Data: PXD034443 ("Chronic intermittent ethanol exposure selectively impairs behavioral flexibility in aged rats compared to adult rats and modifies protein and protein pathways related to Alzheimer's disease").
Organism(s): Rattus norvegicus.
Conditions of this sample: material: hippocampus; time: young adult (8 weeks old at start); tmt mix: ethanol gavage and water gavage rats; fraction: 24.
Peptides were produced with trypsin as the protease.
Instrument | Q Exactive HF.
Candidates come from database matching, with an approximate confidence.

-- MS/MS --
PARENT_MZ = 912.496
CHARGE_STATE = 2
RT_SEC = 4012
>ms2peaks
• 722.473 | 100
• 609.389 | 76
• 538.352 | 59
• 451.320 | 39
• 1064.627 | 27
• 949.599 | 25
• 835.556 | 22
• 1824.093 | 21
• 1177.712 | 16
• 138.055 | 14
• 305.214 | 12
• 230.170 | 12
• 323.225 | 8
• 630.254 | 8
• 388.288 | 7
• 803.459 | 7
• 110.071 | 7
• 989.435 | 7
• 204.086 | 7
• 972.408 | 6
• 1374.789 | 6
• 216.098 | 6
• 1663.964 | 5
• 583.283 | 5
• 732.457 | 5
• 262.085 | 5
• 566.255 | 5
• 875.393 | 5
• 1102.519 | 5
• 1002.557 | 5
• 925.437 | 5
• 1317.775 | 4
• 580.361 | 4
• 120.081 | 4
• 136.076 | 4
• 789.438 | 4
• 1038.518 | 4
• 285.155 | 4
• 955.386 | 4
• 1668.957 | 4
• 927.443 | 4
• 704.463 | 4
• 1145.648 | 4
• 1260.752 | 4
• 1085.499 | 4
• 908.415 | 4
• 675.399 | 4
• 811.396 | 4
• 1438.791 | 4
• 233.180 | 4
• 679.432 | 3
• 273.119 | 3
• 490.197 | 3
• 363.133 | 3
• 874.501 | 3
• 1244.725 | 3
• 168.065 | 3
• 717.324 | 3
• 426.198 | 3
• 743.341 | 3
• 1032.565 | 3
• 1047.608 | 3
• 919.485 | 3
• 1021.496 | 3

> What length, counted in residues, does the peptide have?
Number of residues: 15.

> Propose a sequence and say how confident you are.
IGNTGGM(+15.99)LDNILASK(+304.21)
Probability correct: 0.99

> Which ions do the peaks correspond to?
int. NT: 216.098
int. GGM(+15.99): 262.085
int. GNT: 273.119
b3: 285.155
cleaved tag: 305.214
int. TGGM(+15.99): 363.133
b5-NH3: 426.198
y1: 451.320
int. M(+15.99)LDN: 490.197
y2: 538.352
b7-CH4SO: 583.283
y3: 609.389
b7-NH3: 630.254
y4-H2O: 704.463
y4: 722.473
b8-NH3: 743.341
b9-CH4SO: 811.396
y5: 835.556
b9: 875.393
b10-CH4SO: 925.437
y6: 949.599
b10-NH3: 972.408
b10: 989.435
b11-CH4SO: 1038.518
y7-NH3: 1047.608
y7: 1064.627
b11-NH3: 1085.499
b11: 1102.519
y8: 1177.712
y9-CH4SO: 1260.752
y10-CH4SO: 1317.775
y11-CH4SO: 1374.789
y11: 1438.791

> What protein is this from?
ATP-citrate synthase (Acly, P16638), residues 635 to 649.